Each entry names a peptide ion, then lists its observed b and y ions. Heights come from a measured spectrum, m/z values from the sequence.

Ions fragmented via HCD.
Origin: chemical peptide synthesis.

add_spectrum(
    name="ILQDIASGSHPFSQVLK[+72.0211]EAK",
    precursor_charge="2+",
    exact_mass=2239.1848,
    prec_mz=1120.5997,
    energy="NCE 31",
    Mz=np.array([147.113, 218.150, 227.175, 347.193, 355.234, 470.261, 547.309, 583.345, 654.382, 660.393, 741.373, 741.414, 759.461, 798.436, 829.431, 885.468, 885.973, 887.520, 943.486, 1022.527, 1121.620, 1218.673, 1266.648, 1353.680, 1355.732, 1442.764, 1481.738, 1499.785, 1580.807, 1586.817, 1657.854, 1693.891, 1894.007]),
    ab=np.array([3, 5, 1, 5, 2, 5, 4, 1, 3, 1, 1, 1, 1, 1, 1, 2, 1, 1, 1, 1, 100, 5, 2, 1, 2, 1, 1, 1, 1, 1, 2, 1, 1]),
    assignment=["y1", "y2", "b2", "y3", "b3", "b4", "y4", "b5", "b6", "y5", "b14²⁺", "b7", "y6", "b8", "y15²⁺", "b9", "y16²⁺", "y7", "y17²⁺", "b10", "y9", "y10", "b12", "b13", "y11", "y12", "b14", "y13", "b15", "y14", "y15", "b16", "b17"]
)

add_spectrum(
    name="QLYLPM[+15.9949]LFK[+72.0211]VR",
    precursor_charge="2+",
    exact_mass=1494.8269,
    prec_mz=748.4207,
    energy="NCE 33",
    Mz=np.array([175.119, 242.150, 274.187, 405.213, 441.249, 474.303, 489.776, 518.297, 546.318, 621.372, 734.456, 881.491, 978.544, 1091.628, 1254.692, 1367.776]),
    ab=np.array([12, 43, 4, 60, 2, 7, 41, 3, 3, 13, 16, 6, 100, 18, 22, 2]),
    assignment=["y1", "b2", "y2", "b3", "y6²⁺", "y3", "y7²⁺", "b4", "y8²⁺", "y4", "y5", "y6", "y7", "y8", "y9", "y10"]
)

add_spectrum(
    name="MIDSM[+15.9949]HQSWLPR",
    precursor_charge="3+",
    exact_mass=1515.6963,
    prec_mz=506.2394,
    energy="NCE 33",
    Mz=np.array([175.119, 245.132, 272.172, 385.256, 462.246, 535.764, 571.335, 579.280, 636.793, 658.367, 693.335, 786.426, 923.485]),
    ab=np.array([59, 15, 79, 37, 40, 13, 18, 21, 48, 98, 19, 100, 54]),
    assignment=["y1", "b2", "y2", "y3", "y7²⁺", "y8²⁺", "y4", "y9²⁺", "y10²⁺", "y5", "y11²⁺", "y6", "y7"]
)

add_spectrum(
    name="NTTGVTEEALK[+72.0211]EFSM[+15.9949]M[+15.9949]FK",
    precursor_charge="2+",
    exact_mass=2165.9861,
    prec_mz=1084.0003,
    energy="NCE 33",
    Mz=np.array([147.113, 216.098, 374.167, 441.217, 473.235, 588.252, 675.284, 822.352, 951.395, 1151.511, 1264.595, 1335.632, 1464.675, 1694.765]),
    ab=np.array([45, 100, 35, 25, 25, 21, 43, 23, 44, 47, 32, 41, 26, 28]),
    assignment=["y1", "b2", "b4", "y3", "b5", "y4", "y5", "y6", "y7", "y8", "y9", "y10", "y11", "y13"]
)

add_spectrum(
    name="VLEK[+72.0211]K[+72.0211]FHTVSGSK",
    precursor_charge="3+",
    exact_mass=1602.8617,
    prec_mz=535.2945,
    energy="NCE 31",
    Mz=np.array([147.113, 213.160, 234.145, 291.166, 378.198, 431.725, 477.267, 531.783, 578.314, 631.841, 657.359, 696.362, 715.373, 862.442, 889.503, 1062.558, 1127.609]),
    ab=np.array([84, 100, 20, 49, 54, 15, 36, 22, 28, 4, 2, 13, 17, 30, 3, 16, 3]),
    assignment=["y1", "b2", "y2", "y3", "y4", "y8²⁺", "y5", "y9²⁺", "y6", "y10²⁺", "b10²⁺", "y11²⁺", "y7", "y8", "b6", "y9", "b8"]
)

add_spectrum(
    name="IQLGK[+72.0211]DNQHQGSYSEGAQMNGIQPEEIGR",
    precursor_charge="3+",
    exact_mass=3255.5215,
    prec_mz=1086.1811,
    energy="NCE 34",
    Mz=np.array([175.119, 232.140, 242.150, 345.224, 355.234, 474.267, 603.310, 700.362, 828.421, 941.505, 998.527, 1106.559, 1112.569, 1234.617, 1243.610, 1371.669, 1442.706, 1451.655, 1499.727, 1508.197, 1541.712, 1541.734, 1628.766, 1628.770, 1715.802]),
    ab=np.array([13, 19, 50, 15, 7, 13, 6, 100, 33, 11, 34, 5, 37, 5, 26, 10, 4, 2, 10, 4, 3, 3, 3, 3, 6]),
    assignment=["y1", "y2", "b2", "y3", "b3", "y4", "y5", "y6", "y7", "y8", "y9", "b9", "y10", "b10", "y11", "y12", "y13", "y26²⁺", "y14", "y27²⁺", "b28²⁺", "b13", "b14", "y15", "y16"]
)

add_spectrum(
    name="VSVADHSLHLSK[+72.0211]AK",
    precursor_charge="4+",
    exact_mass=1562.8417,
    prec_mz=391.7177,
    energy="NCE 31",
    Mz=np.array([147.113, 187.108, 218.150, 253.153, 309.695, 348.669, 357.213, 364.877, 378.224, 403.219, 405.211, 418.266, 426.898, 434.766, 459.921, 472.240, 478.282, 488.932, 505.298, 546.812, 604.325, 609.299, 618.382, 639.844, 689.378, 696.331, 755.441, 809.415, 868.525, 946.474, 955.557, 1092.616]),
    ab=np.array([40, 55, 14, 1, 2, 1, 2, 4, 9, 10, 1, 9, 19, 1, 25, 1, 6, 27, 27, 36, 23, 1, 27, 100, 3, 1, 15, 1, 9, 1, 13, 1]),
    assignment=["y1", "b2", "y2", "y4²⁺", "y5²⁺", "b7²⁺", "b4", "y9³⁺", "y6²⁺", "y10³⁺", "b8²⁺", "y3", "y11³⁺", "y7²⁺", "y12³⁺", "b5", "y8²⁺", "y13³⁺", "y4", "y9²⁺", "y10²⁺", "b6", "y5", "y11²⁺", "y12²⁺", "b7", "y6", "b8", "y7", "b9", "y8", "y9"]
)

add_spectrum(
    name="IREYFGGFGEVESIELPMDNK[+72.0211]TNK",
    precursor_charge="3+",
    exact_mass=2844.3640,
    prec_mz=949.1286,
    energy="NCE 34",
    Mz=np.array([147.113, 261.156, 362.203, 510.245, 514.253, 562.298, 676.362, 709.367, 766.388, 791.389, 823.410, 922.430, 970.478, 1019.483, 1027.500, 1132.567, 1156.542, 1255.611, 1261.609, 1384.653, 1461.725, 1471.685, 1713.812]),
    ab=np.array([25, 5, 6, 19, 10, 7, 14, 8, 6, 10, 8, 12, 19, 100, 16, 12, 48, 12, 17, 12, 8, 13, 9]),
    assignment=["y1", "y2", "y3", "y8²⁺", "b9²⁺", "b4", "y5", "b5", "b6", "y6", "b7", "y7", "b8", "y8", "b9", "y9", "b10", "b11", "y10", "b12", "y12", "b13", "b15"]
)

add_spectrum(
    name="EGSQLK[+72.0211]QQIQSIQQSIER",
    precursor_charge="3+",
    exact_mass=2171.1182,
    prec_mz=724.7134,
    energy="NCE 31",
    Mz=np.array([175.119, 187.071, 304.162, 358.185, 380.701, 402.162, 417.246, 422.214, 504.278, 515.246, 542.785, 632.336, 650.331, 706.873, 715.362, 760.395, 843.421, 873.479, 960.511, 971.479, 1084.563, 1088.569, 1201.654, 1212.622, 1329.712, 1457.771, 1540.797]),
    ab=np.array([38, 11, 23, 8, 2, 9, 10, 9, 27, 18, 2, 43, 11, 2, 31, 100, 14, 34, 84, 18, 8, 65, 6, 5, 3, 2, 1]),
    assignment=["y1", "b2", "y2", "b6²⁺", "y6²⁺", "b4", "y3", "b7²⁺", "y4", "b5", "b9²⁺", "y5", "b11²⁺", "b12²⁺", "b6", "y6", "b7", "y7", "y8", "b8", "b9", "y9", "y10", "b10", "y11", "y12", "b13"]
)

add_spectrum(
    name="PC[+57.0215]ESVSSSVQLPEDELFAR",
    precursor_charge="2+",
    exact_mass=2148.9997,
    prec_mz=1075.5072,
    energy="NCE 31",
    Mz=np.array([175.119, 246.156, 258.091, 387.133, 393.224, 474.165, 506.309, 573.234, 635.351, 660.266, 747.298, 750.378, 834.330, 879.421, 882.444, 933.398, 976.473, 1061.457, 1089.557, 1174.541, 1217.616, 1316.684, 1403.717, 1490.749, 1515.663, 1577.781, 1676.849, 1757.790, 1763.881, 1892.924]),
    ab=np.array([23, 11, 44, 51, 7, 25, 7, 11, 17, 6, 4, 7, 5, 2, 3, 4, 100, 11, 24, 16, 26, 10, 14, 10, 1, 30, 6, 1, 2, 2]),
    assignment=["y1", "y2", "b2", "b3", "y3", "b4", "y4", "b5", "y5", "b6", "b7", "y6", "b8", "y7", "y16²⁺", "b9", "y8", "b10", "y9", "b11", "y10", "y11", "y12", "y13", "b14", "y14", "y15", "b16", "y16", "y17"]
)

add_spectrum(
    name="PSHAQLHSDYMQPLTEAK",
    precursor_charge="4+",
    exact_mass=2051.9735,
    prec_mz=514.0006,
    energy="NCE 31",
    Mz=np.array([147.113, 185.092, 218.150, 322.151, 325.154, 329.692, 347.193, 386.198, 393.188, 429.714, 448.240, 487.228, 498.226, 521.247, 554.271, 561.324, 568.760, 598.287, 634.280, 634.331, 636.297, 658.377, 698.309, 771.390, 786.436, 803.378, 858.422, 973.449, 1136.512, 1267.552]),
    ab=np.array([32, 13, 29, 6, 4, 32, 5, 9, 5, 1, 55, 82, 1, 1, 6, 23, 84, 4, 44, 4, 3, 100, 27, 5, 1, 1, 7, 3, 3, 3]),
    assignment=["y1", "b2", "y2", "b3", "b9³⁺", "y6²⁺", "y3", "b7²⁺", "b4", "b8²⁺", "y4", "b9²⁺", "b13³⁺", "b5", "y14³⁺", "y5", "b10²⁺", "y10²⁺", "b11²⁺", "b6", "b17³⁺", "y6", "b12²⁺", "b7", "y7", "b14²⁺", "b8", "b9", "b10", "b11"]
)

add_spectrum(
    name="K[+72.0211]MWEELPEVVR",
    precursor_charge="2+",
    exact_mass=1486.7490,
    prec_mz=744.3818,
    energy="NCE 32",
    Mz=np.array([175.119, 274.187, 300.179, 332.164, 373.256, 421.243, 518.243, 558.258, 599.351, 644.324, 647.286, 712.435, 776.328, 841.478, 889.412, 970.520, 1156.600, 1287.640]),
    ab=np.array([31, 14, 9, 52, 9, 1, 33, 4, 83, 1, 11, 41, 3, 63, 3, 63, 100, 12]),
    assignment=["y1", "y2", "y5²⁺", "b2", "y3", "y7²⁺", "b3", "b8²⁺", "y5", "y10²⁺", "b4", "y6", "b5", "y7", "b6", "y8", "y9", "y10"]
)

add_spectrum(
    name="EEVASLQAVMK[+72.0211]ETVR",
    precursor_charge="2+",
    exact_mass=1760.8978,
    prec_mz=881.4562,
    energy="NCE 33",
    Mz=np.array([175.119, 259.092, 358.161, 375.235, 504.278, 835.434, 934.503, 1005.540, 1133.598, 1246.682, 1333.714, 1404.752, 1488.725]),
    ab=np.array([89, 65, 35, 14, 20, 73, 53, 79, 100, 50, 69, 41, 13]),
    assignment=["y1", "b2", "b3", "y3", "y4", "y6", "y7", "y8", "y9", "y10", "y11", "y12", "b13"]
)